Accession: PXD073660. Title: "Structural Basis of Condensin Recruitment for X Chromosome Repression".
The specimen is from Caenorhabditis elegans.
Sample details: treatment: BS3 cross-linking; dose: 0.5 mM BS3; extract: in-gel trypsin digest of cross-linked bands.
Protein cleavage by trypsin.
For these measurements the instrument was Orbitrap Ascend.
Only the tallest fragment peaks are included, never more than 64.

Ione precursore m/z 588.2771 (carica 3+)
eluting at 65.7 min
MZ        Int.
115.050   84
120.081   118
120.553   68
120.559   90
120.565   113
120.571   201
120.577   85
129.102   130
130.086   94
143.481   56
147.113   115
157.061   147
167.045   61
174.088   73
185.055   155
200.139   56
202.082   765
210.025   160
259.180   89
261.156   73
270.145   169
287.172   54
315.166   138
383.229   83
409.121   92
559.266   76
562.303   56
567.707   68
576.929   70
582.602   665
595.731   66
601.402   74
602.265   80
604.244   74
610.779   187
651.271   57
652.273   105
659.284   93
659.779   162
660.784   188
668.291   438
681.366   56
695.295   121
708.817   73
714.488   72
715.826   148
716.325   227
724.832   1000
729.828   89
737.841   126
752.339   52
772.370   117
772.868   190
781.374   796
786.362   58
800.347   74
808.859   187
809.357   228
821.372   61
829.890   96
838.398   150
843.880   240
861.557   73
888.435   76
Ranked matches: {"SNILDSIC(cam)FIMGINK, carrying a calcium ion in place of two protons (+37.947 Da) at an undetermined site": "90%"}
Protein: Mitotic chromosome and X-chromosome-associated protein mix-1 (mix-1, Q09591); Species: Caenorhabditis elegans
Annotation:
147.113 y1
261.156 y2
562.303 y5
668.291 y11^2
724.832 y12^2
781.374 y13^2
838.398 y14^2
559.266 y14^3
202.082 b2
315.166 b3
129.102 y1-18
130.086 y1-17
659.284 y11-18^2
659.779 y11-17^2
715.826 y12-18^2
716.325 y12-17^2
772.370 y13-18^2
772.868 y13-17^2
829.890 y14-17^2
185.055 b2-17
174.088 a2
287.172 a3
582.602 p-17^3
120.081 imm F